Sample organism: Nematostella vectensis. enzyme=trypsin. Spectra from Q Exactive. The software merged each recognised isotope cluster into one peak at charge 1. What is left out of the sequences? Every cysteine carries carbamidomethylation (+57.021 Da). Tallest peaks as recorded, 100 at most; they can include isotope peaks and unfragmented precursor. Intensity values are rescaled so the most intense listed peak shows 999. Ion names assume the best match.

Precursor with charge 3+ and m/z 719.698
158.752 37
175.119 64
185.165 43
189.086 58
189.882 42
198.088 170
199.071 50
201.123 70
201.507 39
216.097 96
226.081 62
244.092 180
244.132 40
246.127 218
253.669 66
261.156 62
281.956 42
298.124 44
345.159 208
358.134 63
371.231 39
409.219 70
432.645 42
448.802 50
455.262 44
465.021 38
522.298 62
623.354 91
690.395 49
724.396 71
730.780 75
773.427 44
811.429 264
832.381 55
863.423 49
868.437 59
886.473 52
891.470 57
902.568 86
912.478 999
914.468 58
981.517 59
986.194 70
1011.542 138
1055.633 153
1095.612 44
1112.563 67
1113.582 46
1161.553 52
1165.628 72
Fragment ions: 175.119: y1 +R | 409.219: y3 +AY | 522.298: y4 +L | 623.354: y5 +T | 724.396: y6 +T | 811.429: y7 +S | 912.478: y8 +T | 1011.542: y9 +V | 244.092: b2 +NE | 358.134: b3 +N | 832.381: b7 | 891.470: y16-H2O++ | 226.081: b2-H2O | 216.097: a2 | 189.086: int TS | 201.123: int TV
Proposed sequence: NENFVDLVNTVTSTTLAYR
Reliability: 0.99
Calculated monoisotopic mass: 2156.0750 Da
Backbone bonds with an ion: 11 of 18
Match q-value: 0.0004
Organism: Nematostella vectensis
Neutral mass: 2156.072 Da
Order not fixed by the main ion series: N1-E2, F4-L7, V8-T10, A17-Y18